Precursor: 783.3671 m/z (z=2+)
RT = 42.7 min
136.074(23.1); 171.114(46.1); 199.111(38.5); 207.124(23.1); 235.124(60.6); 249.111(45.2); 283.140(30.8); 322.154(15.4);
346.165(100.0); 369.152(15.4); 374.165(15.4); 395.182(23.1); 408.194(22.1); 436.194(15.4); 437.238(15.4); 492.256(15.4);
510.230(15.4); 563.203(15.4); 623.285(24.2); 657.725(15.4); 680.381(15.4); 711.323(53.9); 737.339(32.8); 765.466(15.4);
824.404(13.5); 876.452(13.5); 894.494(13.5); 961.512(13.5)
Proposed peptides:
* NSPHFQINPGQPTE, probability 0.90
Elemental formula: C68H100N20O23
Matched intensity: 37%
Cleavages seen: 5 of 13
Neutral mass: 1564.720 Da
Order not fixed by the main ion series: N1-H4, F5-Q6, N8-Q11, T13-E14
Matched peaks:
- 249.111: y2
- 283.140: int. PGQ
- 322.154: int. SPH
- 346.165: y3
- 436.194: b4
- 711.323: b6
- 824.404: b7

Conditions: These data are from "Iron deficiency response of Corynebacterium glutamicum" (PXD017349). The sample material stems from Corynebacterium glutamicum ATCC 13032. Sample conditions: strain: ATCC 13032; genotype: wild type; material: cells; medium: glucose minimal medium; time: late exponential phase; treatment: regular iron; dose: 36 µM iron. Digestion was done with trypsin. Source instrument: TripleTOF 6600.